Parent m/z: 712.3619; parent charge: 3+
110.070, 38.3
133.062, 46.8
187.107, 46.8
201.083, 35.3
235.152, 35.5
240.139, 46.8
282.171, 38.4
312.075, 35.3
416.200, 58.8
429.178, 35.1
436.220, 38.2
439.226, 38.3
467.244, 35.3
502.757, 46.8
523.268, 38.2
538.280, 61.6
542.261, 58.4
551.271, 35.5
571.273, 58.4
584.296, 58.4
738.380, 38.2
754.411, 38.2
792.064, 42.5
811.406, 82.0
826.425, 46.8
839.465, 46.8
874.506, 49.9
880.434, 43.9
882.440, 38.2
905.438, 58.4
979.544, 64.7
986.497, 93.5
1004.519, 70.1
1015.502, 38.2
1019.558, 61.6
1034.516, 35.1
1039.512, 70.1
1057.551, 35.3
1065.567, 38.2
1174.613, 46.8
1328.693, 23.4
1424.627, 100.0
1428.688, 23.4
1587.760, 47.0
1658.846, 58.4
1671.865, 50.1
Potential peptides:
* VSISTTMGAGVAVDQAGLSASVN | fairly high
Modifications: none | Calculated monoisotopic mass: 2134.0576 Da | Precursor mass error: +2.9 ppm | Intensity explained: 20% | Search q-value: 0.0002 | Species: Escherichia coli
Matched peaks: b11-18 (986.497), b11 (1004.519), b10 (905.438), b18 (1658.846), y1 (133.062), b2 (187.107), b13 (1174.613), b12-18 (1057.551)

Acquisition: Derived from Escherichia coli. Experimental condition: extract: phosphopeptide enrichment. Proteolysis was carried out with trypsin. Measurements were performed with TripleTOF 5600 as the instrument.